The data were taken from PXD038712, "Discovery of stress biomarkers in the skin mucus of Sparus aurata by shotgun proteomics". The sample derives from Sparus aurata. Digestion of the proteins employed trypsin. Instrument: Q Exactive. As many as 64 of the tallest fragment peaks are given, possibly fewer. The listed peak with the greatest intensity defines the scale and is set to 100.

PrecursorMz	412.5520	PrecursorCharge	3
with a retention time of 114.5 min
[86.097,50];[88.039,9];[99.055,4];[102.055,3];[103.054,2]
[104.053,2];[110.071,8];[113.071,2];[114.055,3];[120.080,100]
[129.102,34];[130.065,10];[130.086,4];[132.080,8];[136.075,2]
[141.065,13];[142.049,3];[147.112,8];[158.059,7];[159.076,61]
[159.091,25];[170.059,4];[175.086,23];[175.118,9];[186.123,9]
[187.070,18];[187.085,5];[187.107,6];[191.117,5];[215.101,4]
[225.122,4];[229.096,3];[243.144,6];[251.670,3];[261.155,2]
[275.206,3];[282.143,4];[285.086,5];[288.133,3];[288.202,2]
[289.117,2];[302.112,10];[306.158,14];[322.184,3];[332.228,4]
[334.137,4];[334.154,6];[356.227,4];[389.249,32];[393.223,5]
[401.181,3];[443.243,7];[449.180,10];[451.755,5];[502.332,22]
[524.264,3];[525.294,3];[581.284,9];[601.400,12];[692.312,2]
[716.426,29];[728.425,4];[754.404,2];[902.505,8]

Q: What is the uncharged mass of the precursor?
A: With 1.00728 as the proton mass, (m/z − 1.00728) × 3 = 1234.634 Da.

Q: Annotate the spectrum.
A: 147.112 -> y1 +K, 275.206 -> y2 +K, 332.228 -> y3 +G, 389.249 -> y4 +G, 502.332 -> y5 +L, 251.670 -> y5^2, 601.400 -> y6 +V, 716.426 -> y7 +D, 902.505 -> y8 +W, 451.755 -> y8^2, 525.294 -> y9^2 +F, 187.070 -> b2 +DA, 334.137 -> b3 +F, 129.102 -> y1-H2O, 130.086 -> y1-NH3, 443.243 -> y8-NH3^2, 88.039 -> a1, 159.076 -> a2, 186.123 -> internal GK, 187.107 -> internal DV-CO, 215.101 -> internal DV, 243.144 -> internal GGK, 302.112 -> internal WD, 306.158 -> internal FW-CO, 334.154 -> internal FW, 356.227 -> internal LGGK, 401.181 -> internal WDV, 449.180 -> internal FWD, 86.097 -> imm(L/I), 120.080 -> imm(F), 159.091 -> imm(W)

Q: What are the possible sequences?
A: DAFWDVLGGKK, confident

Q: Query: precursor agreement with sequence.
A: That is an error of -0.4 ppm, since the calculated m/z is 412.5522.

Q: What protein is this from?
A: Gelsolin (GSN, A0A671U3D8), residues 644 to 654.